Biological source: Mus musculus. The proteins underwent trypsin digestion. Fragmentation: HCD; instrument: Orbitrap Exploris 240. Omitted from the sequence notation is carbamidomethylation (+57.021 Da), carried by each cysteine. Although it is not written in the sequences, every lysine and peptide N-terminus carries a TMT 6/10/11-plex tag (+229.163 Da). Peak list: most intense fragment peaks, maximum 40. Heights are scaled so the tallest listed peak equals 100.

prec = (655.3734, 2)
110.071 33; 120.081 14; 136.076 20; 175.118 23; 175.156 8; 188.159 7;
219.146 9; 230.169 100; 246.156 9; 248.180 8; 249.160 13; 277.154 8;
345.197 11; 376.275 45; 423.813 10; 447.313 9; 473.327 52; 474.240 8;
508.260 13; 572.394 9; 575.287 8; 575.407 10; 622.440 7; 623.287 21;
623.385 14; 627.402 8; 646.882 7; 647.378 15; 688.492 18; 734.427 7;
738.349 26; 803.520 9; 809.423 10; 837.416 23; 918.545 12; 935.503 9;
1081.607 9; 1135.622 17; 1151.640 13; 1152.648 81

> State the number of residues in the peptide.
7 residues.

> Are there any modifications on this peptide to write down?
No, none to report.

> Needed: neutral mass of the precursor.
Mass (neutral) 1308.732 Da, computed as (m/z − 1.00728) × 2.

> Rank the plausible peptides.
DETYVPK
Conf.: 99%
Lower-ranked matches: none

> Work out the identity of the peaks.
136.076 = Imm-Y | 230.169 = whole tag | 345.197 = b1 | 376.275 = y1 | 473.327 = y2 | 474.240 = b2 | 572.394 = y3 | 575.287 = b3 | 738.349 = b4 | 809.423 = a5 | 837.416 = b5

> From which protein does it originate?
Albumin (Alb, P07724), residues 518 to 524 (not unique: other genes encoding it, 2).

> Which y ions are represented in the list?
y1, y2 and y3.